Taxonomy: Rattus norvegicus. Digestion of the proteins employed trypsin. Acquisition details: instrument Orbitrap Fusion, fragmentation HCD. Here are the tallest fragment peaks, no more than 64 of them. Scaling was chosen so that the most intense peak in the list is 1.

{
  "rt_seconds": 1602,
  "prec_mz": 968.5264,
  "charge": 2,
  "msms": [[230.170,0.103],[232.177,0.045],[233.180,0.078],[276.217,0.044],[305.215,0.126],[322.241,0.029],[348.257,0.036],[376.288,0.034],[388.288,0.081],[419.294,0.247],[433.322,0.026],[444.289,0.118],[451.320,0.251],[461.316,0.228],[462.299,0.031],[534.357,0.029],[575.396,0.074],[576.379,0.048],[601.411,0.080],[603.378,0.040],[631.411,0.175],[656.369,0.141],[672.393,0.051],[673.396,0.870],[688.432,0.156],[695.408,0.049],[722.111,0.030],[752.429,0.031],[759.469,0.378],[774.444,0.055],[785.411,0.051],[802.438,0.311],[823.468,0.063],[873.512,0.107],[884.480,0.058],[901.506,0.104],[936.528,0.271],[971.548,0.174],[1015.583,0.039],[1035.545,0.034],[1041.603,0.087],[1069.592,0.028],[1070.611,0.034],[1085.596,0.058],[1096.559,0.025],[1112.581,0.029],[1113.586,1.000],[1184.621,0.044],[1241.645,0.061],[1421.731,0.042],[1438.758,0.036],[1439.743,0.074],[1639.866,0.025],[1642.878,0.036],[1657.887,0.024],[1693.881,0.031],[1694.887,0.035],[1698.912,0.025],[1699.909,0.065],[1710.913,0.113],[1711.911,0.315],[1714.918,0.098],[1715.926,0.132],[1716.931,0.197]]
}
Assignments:
| m/z | ion |
|---|---|
| 451.320 | y1 |
| 695.408 | y3 |
| 752.429 | y4 |
| 823.468 | y5 |
| 1035.545 | y7 |
| 461.316 | b1 |
| 673.396 | b3 |
| 802.438 | b4 |
| 901.506 | b5 |
| 1113.586 | b7 |
| 1184.621 | b8 |
| 1241.645 | b9 |
| 534.357 | y2-CH4SO |
| 631.411 | y3-CH4SO |
| 688.432 | y4-CH4SO |
| 759.469 | y5-CH4SO |
| 971.548 | y7-CH4SO |
| 1070.611 | y8-CH4SO |
| 656.369 | b3-NH3 |
| 785.411 | b4-NH3 |
| 884.480 | b5-NH3 |
| 1096.559 | b7-NH3 |
| 1421.731 | b11-CH4SO |
| 433.322 | a1 |
| 774.444 | a4 |
| 873.512 | a5 |
| 1085.596 | a7 |
| 936.528 | p-CH4SO^2+ |
| 305.215 | cleaved tag |
Putative IDs:
1. [TMTpro]-RPDEVPDAGPM[Oxidation]K[TMTpro] 0.99
PTMs: a TMTpro tag on the N-terminus, oxidation on M11 and a TMTpro tag on K12; Explained intensity: 66%; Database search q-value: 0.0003; Protein: Neuroplastin (Nptn, P97546); Protein positions: 364-375; Residues the ladder does not order: P2-D3, P6-D7, P10-M11